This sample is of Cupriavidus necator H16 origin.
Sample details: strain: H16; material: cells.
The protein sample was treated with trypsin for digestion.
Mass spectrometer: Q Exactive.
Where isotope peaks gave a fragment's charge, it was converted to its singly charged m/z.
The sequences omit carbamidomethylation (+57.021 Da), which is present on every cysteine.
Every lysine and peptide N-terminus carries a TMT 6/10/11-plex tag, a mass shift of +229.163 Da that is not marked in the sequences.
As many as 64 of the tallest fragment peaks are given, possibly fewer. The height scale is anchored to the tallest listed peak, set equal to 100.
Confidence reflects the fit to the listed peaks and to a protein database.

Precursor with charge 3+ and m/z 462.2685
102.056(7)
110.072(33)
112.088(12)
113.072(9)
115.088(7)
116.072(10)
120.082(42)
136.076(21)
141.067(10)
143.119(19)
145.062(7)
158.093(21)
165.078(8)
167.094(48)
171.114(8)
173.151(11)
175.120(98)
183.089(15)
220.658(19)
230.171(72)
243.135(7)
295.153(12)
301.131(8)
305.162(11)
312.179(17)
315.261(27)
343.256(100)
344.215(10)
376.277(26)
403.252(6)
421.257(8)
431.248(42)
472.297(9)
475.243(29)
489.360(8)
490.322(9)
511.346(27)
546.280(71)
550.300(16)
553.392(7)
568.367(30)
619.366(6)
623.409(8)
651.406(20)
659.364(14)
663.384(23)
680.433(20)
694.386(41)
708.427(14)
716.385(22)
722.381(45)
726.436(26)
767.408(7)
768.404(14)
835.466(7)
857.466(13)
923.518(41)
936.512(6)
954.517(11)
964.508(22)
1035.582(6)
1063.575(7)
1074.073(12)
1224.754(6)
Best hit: IPAGTGLAYHR, probability 99%
Monoisotopic mass: 1383.7826 Da
Matched intensity: 52%
Cleavages seen: 9 of 10
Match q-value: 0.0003
Protein match: DNA-directed RNA polymerase subunit beta' (rpoC, Q0K607)
Protein positions: 1363-1373
Protein's organism: Cupriavidus necator
Labelled peaks:
102.056(7) = ?
110.072(33) = imm H
112.088(12) = imm R-NH3
113.072(9) = ?
115.088(7) = ?
116.072(10) = ?
120.082(42) = ?
136.076(21) = imm Y
141.067(10) = ?
143.119(19) = internal GL-CO
145.062(7) = ?
158.093(21) = y1-NH3
165.078(8) = ?
167.094(48) = ?
171.114(8) = internal GL
173.151(11) = ?
175.120(98) = y1
183.089(15) = ?
220.658(19) = ?
230.171(72) = tag ion
243.135(7) = ?
295.153(12) = y2-NH3
301.131(8) = internal YH
305.162(11) = ?
312.179(17) = y2
315.261(27) = a1
343.256(100) = b1
344.215(10) = ?
376.277(26) = ?
403.252(6) = ?
421.257(8) = ?
431.248(42) = ?
472.297(9) = ?
475.243(29) = y3
489.360(8) = ?
490.322(9) = ?
511.346(27) = b3
546.280(71) = y4
550.300(16) = ?
553.392(7) = ?
568.367(30) = b4
619.366(6) = ?
623.409(8) = ?
651.406(20) = b5-H2O
659.364(14) = y5
663.384(23) = ?
680.433(20) = ?
694.386(41) = ?
708.427(14) = b6-H2O
716.385(22) = y6
722.381(45) = ?
726.436(26) = b6
767.408(7) = ?
768.404(14) = ?
835.466(7) = ?
857.466(13) = ?
923.518(41) = ?
936.512(6) = ?
954.517(11) = ?
964.508(22) = ?
1035.582(6) = ?
1063.575(7) = ?
1074.073(12) = ?
1224.754(6) = ?